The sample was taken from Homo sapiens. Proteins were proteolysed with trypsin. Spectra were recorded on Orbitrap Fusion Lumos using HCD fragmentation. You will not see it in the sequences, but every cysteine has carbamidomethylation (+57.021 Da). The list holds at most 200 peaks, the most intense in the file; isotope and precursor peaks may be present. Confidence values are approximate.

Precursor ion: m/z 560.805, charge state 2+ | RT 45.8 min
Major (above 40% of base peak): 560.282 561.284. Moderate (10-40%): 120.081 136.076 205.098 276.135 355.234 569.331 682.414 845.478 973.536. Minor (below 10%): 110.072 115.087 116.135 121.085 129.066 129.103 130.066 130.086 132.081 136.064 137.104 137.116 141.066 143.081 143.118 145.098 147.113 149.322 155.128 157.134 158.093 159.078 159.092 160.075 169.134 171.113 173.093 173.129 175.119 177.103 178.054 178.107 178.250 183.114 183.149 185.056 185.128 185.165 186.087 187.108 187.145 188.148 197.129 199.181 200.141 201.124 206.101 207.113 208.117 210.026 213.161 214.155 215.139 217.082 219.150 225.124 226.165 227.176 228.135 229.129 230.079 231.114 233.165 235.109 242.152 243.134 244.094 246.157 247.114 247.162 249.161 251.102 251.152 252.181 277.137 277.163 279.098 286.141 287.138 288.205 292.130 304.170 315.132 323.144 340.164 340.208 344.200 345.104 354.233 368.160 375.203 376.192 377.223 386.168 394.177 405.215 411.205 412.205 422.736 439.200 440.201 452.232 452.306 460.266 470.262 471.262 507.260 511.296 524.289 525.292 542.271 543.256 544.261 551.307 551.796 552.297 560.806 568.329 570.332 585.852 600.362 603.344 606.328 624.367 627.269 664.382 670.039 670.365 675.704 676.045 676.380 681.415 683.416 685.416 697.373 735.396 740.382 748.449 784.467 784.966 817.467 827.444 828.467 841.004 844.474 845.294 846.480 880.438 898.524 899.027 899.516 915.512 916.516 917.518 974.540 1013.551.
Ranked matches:
#1 FGAYIVDGLR(+10.01): 99%
Monoisotopic mass: 1119.5952 Da; Intensity explained: 49%; Bonds covered: 8 of 9; Observed mass: 1119.595 Da; Residues whose order the peaks leave open: G8-L9
Peak assignments: 682.414 (y6) | 569.331 (y5) | 845.478 (y7) | 205.098 (b2) | 120.081 (Imm-F) | 973.536 (y9) | 276.135 (b3) | 355.234 (y3) | 136.076 (Imm-Y) | 916.516 (y8) | 974.540 (y9 13C) | 846.480 (y7 13C) | 683.416 (y6 13C) | 470.262 (y4) | 411.205 (a4) | 177.103 (a2) | 917.518 (y8 13C) | 570.332 (y5 13C) | 207.113 (int(AY-CO)) | 185.128 (y1) | 439.200 (b4) | 292.130 (int(GAY)) | 235.109 (int(AY)) | 206.101 (b2 13C) | 185.165 (int(IV-CO)) | 277.137 (b3 13C) | 121.085 (Imm-F 13C) | 412.205 (a4 13C) | 405.215 (int(GAYI)) | 213.161 (int(IV)) | 471.262 (y4 13C) | 143.118 (int(GL-CO)) | 440.201 (b4 13C) | 171.113 (int(GL)) | 286.141 (int(DGL)) | 560.806 (parent++) | 129.066 (int(GA)) | 178.107 (a2 13C) | 208.117 (int(AY-CO) 13C)